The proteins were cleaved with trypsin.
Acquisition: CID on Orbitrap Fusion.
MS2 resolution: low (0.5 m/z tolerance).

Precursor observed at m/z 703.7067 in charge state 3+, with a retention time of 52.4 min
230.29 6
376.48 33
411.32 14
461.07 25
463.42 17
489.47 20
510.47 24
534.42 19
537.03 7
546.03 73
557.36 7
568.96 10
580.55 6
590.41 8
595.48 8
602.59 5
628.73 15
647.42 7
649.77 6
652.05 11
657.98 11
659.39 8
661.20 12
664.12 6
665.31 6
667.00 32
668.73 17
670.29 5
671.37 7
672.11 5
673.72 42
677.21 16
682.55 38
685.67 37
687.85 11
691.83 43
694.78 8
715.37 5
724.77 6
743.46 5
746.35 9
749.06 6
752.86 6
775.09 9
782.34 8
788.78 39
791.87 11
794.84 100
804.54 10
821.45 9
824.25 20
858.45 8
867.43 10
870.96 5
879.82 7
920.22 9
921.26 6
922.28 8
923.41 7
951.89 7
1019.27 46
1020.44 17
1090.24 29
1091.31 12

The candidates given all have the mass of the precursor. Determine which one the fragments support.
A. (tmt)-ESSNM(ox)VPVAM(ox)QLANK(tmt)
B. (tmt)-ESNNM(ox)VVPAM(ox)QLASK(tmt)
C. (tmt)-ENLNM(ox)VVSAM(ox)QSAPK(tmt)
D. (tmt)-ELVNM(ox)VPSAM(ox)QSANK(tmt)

Result: B, (tmt)-ESNNM(ox)VVPAM(ox)QLASK(tmt). Matched b and y ions stand at 7 for A, 12 for B, 2 for C and 3 for D.

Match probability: 99%
Labelled peaks: 546.03 [y8(2+)], 788.78 [b12(2+)], 376.48 [y1], 510.47 [b7(2+)], 824.25 [b13(2+)], 534.42 [y3], 463.42 [y2], 411.32 [b5(2+)], 804.54 [b5-NH3], 821.45 [b5], 595.48 [y9(2+)], 858.45 [b14-H2O(2+)], 647.42 [y4]